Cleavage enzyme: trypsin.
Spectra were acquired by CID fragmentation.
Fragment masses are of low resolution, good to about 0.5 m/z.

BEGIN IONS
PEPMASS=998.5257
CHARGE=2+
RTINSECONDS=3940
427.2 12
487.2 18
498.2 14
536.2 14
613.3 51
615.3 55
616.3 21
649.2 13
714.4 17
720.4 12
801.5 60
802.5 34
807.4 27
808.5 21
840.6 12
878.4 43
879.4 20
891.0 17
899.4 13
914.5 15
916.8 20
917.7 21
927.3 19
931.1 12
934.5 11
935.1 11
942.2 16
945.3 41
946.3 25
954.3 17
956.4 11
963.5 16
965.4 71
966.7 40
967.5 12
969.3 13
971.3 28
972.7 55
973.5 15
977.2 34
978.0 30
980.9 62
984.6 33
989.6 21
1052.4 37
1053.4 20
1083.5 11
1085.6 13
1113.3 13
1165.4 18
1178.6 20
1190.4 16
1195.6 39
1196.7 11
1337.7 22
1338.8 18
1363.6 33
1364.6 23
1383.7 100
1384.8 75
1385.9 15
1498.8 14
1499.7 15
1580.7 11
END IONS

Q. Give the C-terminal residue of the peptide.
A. Arginine, written R.

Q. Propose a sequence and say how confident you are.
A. [+57.0215]-ALNAADPGSDLLSVQALQR
Certainty: 85%
Alternatives: none of these (confidence 15%)

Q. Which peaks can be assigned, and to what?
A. 1383.7 y13; 1384.8 y13+i; 801.5 y7; 615.3 y5; 613.3 b6; 878.4 y17(2+); 1195.6 b12; 802.5 y7+i; 1363.6 b14-H2O; 989.6 precursor-H2O(2+); 616.3 y5+i; 1178.6 b12-NH3; 487.2 y4; 714.4 y6; 914.5 y8; 1499.7 y14+i; 1498.8 y14; 498.2 b5; 969.3 b10; 427.2 b4; 1196.7 b12+i; 934.5 y18(2+); 1580.7 b16

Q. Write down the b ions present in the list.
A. b4, b5, b6, b10, b12 and b16.

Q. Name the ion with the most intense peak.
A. m/z 1383.7 is y13: the last 13 residues (PGSDLLSVQALQR), charge 1+.

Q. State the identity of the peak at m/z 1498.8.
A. It is y14 at m/z 1498.8: the last 14 residues (DPGSDLLSVQALQR), charge 1+.

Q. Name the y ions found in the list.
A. y4, y5, y6, y7, y8, y13, y14, y17 and y18.